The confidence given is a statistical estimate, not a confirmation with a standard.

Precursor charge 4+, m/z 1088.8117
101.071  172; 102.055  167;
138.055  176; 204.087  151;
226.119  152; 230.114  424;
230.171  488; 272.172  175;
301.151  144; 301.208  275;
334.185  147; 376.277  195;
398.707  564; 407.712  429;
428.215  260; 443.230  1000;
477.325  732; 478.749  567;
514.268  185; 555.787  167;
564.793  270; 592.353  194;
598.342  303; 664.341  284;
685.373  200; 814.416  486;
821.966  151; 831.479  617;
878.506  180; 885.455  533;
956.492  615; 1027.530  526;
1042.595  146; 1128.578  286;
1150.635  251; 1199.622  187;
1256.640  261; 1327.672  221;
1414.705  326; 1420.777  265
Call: [TMT6plex]-APEASEAAATQASPTTQLSETQVLAAENK[TMT6plex]S[Phospho]PAADTK[TMT6plex]
Chance of being right: 0.99
Calculated monoisotopic mass: 4351.2041 Da
Precursor mass error: +3.1 ppm
Share of listed intensity explained: 67%
Bonds covered: 16 of 35
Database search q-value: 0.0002
Observed mass: 4351.218 Da
Residues whose order the peaks leave open: P2-A4, P14-L18, S19-S30, P31-A33
Fragment assignments:
101.071  172 = Q immonium; 102.055  167 = E immonium;
138.055  176 = ?; 204.087  151 = ?;
226.119  152 = ?; 230.114  424 = internal TQ;
230.171  488 = tag ion; 272.172  175 = ?;
301.151  144 = internal ATQ; 301.208  275 = b1;
334.185  147 = ?; 376.277  195 = y1;
398.707  564 = ?; 407.712  429 = ?;
428.215  260 = internal PTTQ; 443.230  1000 = ?;
477.325  732 = y2; 478.749  567 = ?;
514.268  185 = ?; 555.787  167 = ?;
564.793  270 = ?; 592.353  194 = y3;
598.342  303 = b4; 664.341  284 = ?;
685.373  200 = b5; 814.416  486 = b6;
821.966  151 = y12-H3PO4 2+; 831.479  617 = y6;
878.506  180 = y13-H3PO4 2+; 885.455  533 = b7;
956.492  615 = b8; 1027.530  526 = b9;
1042.595  146 = y16-H3PO4 2+; 1128.578  286 = b10;
1150.635  251 = y18-H3PO4 2+; 1199.622  187 = y18 2+;
1256.640  261 = b11; 1327.672  221 = b12;
1414.705  326 = b13; 1420.777  265 = y23-H3PO4 2+

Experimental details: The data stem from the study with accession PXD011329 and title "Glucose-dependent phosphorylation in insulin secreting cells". The sample under study is from Rattus norvegicus. Conditions of this sample: strain: INS-1E; material: cell lysate; medium: Krebs-Ringer bicarbonate HEPES buffer; extract: TiO2 phosphopeptide-enriched; multiplexed conditions: high glucose 16.7 mM and low glucose 2.5 mM at 5, 30 and 60 min. Proteins were digested with trypsin. The experiment used LTQ Orbitrap Elite as its mass spectrometer.